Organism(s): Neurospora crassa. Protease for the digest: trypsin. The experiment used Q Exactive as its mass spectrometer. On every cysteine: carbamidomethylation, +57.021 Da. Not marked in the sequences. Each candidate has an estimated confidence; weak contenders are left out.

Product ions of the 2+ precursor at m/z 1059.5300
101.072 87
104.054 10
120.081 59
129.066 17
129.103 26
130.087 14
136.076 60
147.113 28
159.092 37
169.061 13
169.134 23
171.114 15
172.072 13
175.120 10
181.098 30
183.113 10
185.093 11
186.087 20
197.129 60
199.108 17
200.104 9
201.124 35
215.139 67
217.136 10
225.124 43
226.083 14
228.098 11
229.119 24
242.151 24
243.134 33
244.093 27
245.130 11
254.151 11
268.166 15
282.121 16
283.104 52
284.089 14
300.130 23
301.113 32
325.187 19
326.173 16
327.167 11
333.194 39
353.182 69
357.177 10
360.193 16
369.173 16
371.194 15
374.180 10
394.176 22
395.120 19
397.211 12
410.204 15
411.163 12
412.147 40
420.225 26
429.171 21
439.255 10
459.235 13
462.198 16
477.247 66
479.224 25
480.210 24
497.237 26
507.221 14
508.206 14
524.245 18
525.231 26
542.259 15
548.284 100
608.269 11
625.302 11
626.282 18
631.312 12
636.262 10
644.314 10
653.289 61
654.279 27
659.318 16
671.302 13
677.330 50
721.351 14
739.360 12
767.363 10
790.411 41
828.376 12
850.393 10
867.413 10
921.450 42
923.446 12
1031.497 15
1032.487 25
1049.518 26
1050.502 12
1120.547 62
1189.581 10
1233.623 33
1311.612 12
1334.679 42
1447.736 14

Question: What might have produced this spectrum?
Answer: ELQGNELTLAQMLEAGSWK (0.99)

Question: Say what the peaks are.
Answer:
y1 +K 147.113
y2 +W 333.194
y3 +S 420.225
y4 +G 477.247
y5 +A 548.284
y6 +E 677.330
y7 +L 790.411
y8 +M 921.450
y9 +Q 1049.518
y10 +A 1120.547
y11 +L 1233.623
y12 +T 1334.679
b2 +EL 243.134
b3 +Q 371.194
b5 +GN 542.259
b6 +E 671.302
y1-H2O 129.103
y1-NH3 130.087
y4-H2O 459.235
y6-H2O 659.318
y9-H2O 1031.497
y9-NH3 1032.487
b2-H2O 225.124
b3-H2O 353.182
b4-H2O 410.204
b5-H2O 524.245
b5-NH3 525.231
b6-H2O 653.289
b6-NH3 654.279
b7-NH3 767.363
b8-H2O 867.413
a2 215.139
AG internal 129.066
GN internal 172.072
QG internal 186.087
AQ internal 200.104
ML-CO internal 217.136
NE-H2O internal 226.083
LQ internal 242.151
NE internal 244.093
ML internal 245.130
GNE-H2O internal 283.104
QGN internal 300.130
GNE internal 301.113
NEL internal 357.177
QGNE internal 429.171
imm. Q 101.072
imm. M 104.054
imm. W 159.092